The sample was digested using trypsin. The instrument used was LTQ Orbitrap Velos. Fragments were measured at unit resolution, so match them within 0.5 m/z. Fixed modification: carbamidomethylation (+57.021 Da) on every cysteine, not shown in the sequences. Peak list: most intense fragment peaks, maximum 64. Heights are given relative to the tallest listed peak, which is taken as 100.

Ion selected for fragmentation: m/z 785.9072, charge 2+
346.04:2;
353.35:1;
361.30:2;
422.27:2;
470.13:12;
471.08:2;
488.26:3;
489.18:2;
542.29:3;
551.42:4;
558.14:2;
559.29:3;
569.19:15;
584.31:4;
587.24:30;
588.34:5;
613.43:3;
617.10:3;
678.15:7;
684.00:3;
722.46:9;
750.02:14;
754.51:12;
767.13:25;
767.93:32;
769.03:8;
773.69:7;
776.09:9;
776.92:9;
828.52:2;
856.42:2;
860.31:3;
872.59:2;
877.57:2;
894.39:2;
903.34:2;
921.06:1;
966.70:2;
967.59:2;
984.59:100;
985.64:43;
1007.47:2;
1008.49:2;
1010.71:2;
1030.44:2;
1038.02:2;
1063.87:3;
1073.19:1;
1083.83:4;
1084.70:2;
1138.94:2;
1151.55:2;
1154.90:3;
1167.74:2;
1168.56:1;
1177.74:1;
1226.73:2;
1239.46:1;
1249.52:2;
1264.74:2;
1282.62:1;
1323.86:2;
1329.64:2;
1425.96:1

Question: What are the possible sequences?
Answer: SEEAAVPVNNQAITK
Estimated probability: 99%

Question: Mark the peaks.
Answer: 470.13 is b(5)-H2O, 471.08 is b(5)-H2O 13C, 488.26 is b(5), 559.29 is a(6), 569.19 is b(6)-H2O or y(11)-H2O++, 587.24 is b(6), 588.34 is b(6) 13C, 613.43 is y(12)++, 678.15 is y(13)++, 776.92 is precursor-H2O++, 966.70 is y(9)-H2O, 967.59 is y(9)-NH3, 984.59 is y(9), 985.64 is y(9) 13C, 1083.83 is y(10), 1084.70 is y(10) 13C, 1323.86 is b(13)

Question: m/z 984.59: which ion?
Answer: It is y(9) at m/z 984.59: the last 9 residues (PVNNQAITK), charge 1+.

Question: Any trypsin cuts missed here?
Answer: No.

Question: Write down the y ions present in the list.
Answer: y9, y10, y12 and y13.

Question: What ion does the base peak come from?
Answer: The peak at m/z 984.59 belongs to y(9), i.e. the last 9 residues (PVNNQAITK), charge 1+.